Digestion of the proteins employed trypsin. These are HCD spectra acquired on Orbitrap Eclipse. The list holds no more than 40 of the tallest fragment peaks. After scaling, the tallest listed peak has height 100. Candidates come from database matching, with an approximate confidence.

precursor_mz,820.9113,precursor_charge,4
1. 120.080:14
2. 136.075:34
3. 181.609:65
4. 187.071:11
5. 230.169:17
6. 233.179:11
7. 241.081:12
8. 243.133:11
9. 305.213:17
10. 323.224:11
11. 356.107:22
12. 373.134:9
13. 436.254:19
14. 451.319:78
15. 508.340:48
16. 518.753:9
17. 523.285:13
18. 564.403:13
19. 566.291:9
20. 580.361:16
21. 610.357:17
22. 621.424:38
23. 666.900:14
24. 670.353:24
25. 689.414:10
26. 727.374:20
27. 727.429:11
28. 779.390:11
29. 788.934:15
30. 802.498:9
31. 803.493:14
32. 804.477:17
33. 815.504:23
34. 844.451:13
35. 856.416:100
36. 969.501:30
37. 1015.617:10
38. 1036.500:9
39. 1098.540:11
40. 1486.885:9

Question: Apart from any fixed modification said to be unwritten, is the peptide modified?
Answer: Yes. To be listed: a TMTpro tag on the N-terminus and a TMTpro tag on K24.

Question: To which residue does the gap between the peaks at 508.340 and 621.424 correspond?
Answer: Peak-to-peak difference 113.084; matches leucine or isoleucine (L/I), residue mass 113.084.

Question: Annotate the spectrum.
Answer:
b5	856.416
y1	451.319
y2	508.340
y3	621.424
immonium Y	136.075
b6	969.501
b3	670.353
y5	815.504
b4	727.374
b1	436.254
whole tag	305.213
y9++	610.357
y12++	788.934
immonium F	120.080
y10++	666.900
b2	523.285
y13-NH3++	844.451
int. EI	243.133
int. GE	187.071
b7	1098.540
y7	1015.617
int. QED	373.134

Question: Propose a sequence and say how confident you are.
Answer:
- (+304.21)-MSFGEIEEDAYQEDLGFSLGHLGK(+304.21) (prob. 0.99)

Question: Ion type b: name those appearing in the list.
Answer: b1, b2, b3, b4, b5, b6 and b7.

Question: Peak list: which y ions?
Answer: y1, y2, y3, y5, y7, y9, y10 and y12.

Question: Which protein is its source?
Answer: U4/U6 small nuclear ribonucleoprotein Prp31 (PRPF31, Q8WWY3), residues 378 to 401.